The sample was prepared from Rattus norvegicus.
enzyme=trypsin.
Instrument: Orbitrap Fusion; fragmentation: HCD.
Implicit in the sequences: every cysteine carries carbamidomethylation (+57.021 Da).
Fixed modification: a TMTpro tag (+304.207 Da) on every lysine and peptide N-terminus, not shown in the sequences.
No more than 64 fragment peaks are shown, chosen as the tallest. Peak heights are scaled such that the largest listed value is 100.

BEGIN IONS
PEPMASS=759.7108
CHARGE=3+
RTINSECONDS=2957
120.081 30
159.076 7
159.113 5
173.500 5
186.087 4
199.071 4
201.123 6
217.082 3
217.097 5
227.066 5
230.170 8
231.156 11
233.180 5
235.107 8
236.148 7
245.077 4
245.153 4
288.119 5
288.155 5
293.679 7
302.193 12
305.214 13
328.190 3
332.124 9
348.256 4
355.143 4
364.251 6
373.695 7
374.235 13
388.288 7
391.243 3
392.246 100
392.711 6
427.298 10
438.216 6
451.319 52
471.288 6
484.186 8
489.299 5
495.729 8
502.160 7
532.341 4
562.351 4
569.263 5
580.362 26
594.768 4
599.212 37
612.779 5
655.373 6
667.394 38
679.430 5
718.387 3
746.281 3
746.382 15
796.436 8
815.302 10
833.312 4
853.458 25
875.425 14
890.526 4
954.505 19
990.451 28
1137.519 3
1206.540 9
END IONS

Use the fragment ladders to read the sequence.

The precursor, m/z 759.7108 with charge state 3+, has neutral mass 2276.111 Da.

For the y series, read from the C-terminus and start from water plus a proton (19.018):
y1 451.319: +432.301 = K(+304.21)
y2 580.362: +129.043 = E
y3 667.394: +87.032 = S
y4 796.436: +129.042 = E
y5 853.458: +57.022 = G
y6 954.505: +101.047 = T
Remainder from the last y ion to MH+: 1322.61 = residues left unassigned

Here is the b series, read from the N-terminus and starting from a proton (1.007):
b1 392.246: +391.239 = S with the terminal +304.21
b2 489.299: +97.053 = P
b4 746.382: +257.083 = a gap that fits C(+57.02) + P, or E + Q (order open)
b5 875.425: +129.043 = E
b6 990.451: +115.026 = D
b7 1137.519: +147.068 = F

From b 1137.519, y 954.505 and the neutral mass: 186.10 = a gap that fits S + V (order open)

Partial sequence: SP{257.083}EDF{186.10}TGESEK.

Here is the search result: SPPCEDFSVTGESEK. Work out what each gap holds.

257.083 = PC(+57.02) (calculated 257.083)
186.10 = SV (calculated 186.100)
Peptide mass: 2276.113 Da (calculated).

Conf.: secure, 99%
Explained peaks:
F immonium 120.081
internal TG 159.076
internal ES-H2O 199.071
internal VT 201.123
internal ES 217.082
internal FS-H2O 217.097
internal ED-H2O 227.066
internal FS 235.107
internal ED 245.077
internal TGE 288.119
internal SVT 288.155
cleaved tag 305.214
internal PPC 355.143
a1 364.251
b1 392.246
y1 451.319
b2-H2O 471.288
internal PPCE 484.186
b2 489.299
internal PCED 502.160
y2-H2O 562.351
y2 580.362
internal PPCED 599.212
y3 667.394
a4 718.387
internal PPCEDF 746.281
b4 746.382
y4 796.436
y5 853.458
b5 875.425
y6 954.505
b6 990.451
b7 1137.519
b8-H2O 1206.540